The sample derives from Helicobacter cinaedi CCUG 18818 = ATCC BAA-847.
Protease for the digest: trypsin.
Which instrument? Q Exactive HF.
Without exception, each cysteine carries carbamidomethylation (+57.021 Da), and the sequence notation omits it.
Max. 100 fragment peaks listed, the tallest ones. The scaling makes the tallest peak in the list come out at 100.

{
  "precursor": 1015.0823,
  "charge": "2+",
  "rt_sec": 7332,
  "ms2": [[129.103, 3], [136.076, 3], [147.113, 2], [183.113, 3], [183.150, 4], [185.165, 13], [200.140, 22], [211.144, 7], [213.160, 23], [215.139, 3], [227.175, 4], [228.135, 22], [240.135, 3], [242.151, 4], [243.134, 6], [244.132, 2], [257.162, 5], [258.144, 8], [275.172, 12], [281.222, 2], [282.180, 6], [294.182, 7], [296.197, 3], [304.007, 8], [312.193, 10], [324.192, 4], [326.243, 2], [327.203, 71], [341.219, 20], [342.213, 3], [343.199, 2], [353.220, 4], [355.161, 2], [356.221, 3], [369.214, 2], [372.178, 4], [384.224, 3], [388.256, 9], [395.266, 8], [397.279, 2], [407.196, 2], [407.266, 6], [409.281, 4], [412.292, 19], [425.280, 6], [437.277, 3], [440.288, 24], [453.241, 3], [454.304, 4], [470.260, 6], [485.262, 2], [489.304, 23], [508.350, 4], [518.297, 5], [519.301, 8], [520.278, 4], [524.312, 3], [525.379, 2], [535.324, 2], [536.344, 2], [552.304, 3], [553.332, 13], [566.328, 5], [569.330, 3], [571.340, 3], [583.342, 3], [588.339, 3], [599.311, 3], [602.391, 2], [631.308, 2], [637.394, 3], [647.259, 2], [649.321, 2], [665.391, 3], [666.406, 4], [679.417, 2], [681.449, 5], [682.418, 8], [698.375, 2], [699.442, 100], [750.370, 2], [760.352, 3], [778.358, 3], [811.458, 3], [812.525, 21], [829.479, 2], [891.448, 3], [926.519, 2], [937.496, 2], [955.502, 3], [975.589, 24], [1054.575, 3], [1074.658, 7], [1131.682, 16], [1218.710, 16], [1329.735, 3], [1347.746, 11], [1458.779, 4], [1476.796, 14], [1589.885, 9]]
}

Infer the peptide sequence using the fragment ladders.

The precursor ion at m/z 1015.0823 carries charge 2+, so its neutral mass is 2028.150 Da.

Stepping through the y ions from the C-terminus, beginning from water plus a proton (19.018):
y1 147.113: +128.095 = K
y2 275.172: +128.059 = Q
y3 388.256: +113.084 = L/I
y4 489.304: +101.048 = T
y5 602.391: +113.087 = L/I
y6 699.442: +97.051 = P
y7 812.525: +113.083 = L/I
y8 975.589: +163.064 = Y
y9 1074.658: +99.069 = V
y10 1131.682: +57.024 = G
y11 1218.710: +87.028 = S
y12 1347.746: +129.036 = E
y13 1476.796: +129.050 = E
y14 1589.885: +113.089 = L/I
Taking the last y ion from MH+ leaves 439.27 = an unassigned stretch

b series from the N-terminal end, starting value H+ (1.007):
b2 213.160: +212.153 = a mass that would fit L/I + V
b3 327.203: +114.043 = N
b4 440.288: +113.085 = L/I
b6 682.418: +242.130 = a mass that would fit E + L/I, or K + N
b7 811.458: +129.040 = E
b9 955.502: +144.044 = a mass that would fit G + S
b10 1054.575: +99.073 = V

Sequence with mass gaps: [gap 212.153]NLLEESGVYLPLTLQK. Read L as L or I.

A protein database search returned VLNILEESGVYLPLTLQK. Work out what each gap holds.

212.153 Da is VL, whose residues add up to 212.152.
The whole peptide comes to 2028.151 Da, against 2028.150 measured.

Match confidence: confident, 99%
Ion assignments:
ion	m/z
y1-H2O	129.103
imm(Y)	136.076
y1	147.113
int(LP-CO)	183.150
a2	185.165
int(LN-CO)	200.140
int(LP)	211.144
b2	213.160
int(LT)	215.139
int(IL)	227.175
int(LN)	228.135
int(LQ)	242.151
int(LE)	243.134
int(SGV)	244.132
y2-H2O	257.162
y2-NH3	258.144
y2	275.172
int(PLT-H2O)	294.182
int(PLT)	312.193
b3	327.203
int(LNI)	341.219
int(TLQ)	343.199
int(ILE)	356.221
int(LEE)	372.178
y3	388.256
int(SGVY)	407.196
a4	412.292
int(LPLT)	425.280
b4	440.288
int(LNIL)	454.304
int(NILE)	470.260
int(ILEE)	485.262
y4	489.304
b5-NH3	536.344
int(PLTLQ)	553.332
y5	602.391
b6-NH3	665.391
b6	682.418
y6	699.442
b7	811.458
y7	812.525
b9-H2O	937.496
b9	955.502
y8	975.589
b10	1054.575
y9	1074.658
y10	1131.682
y11	1218.710
y12-H2O	1329.735
y12	1347.746
y13-H2O	1458.779
y13	1476.796
y14	1589.885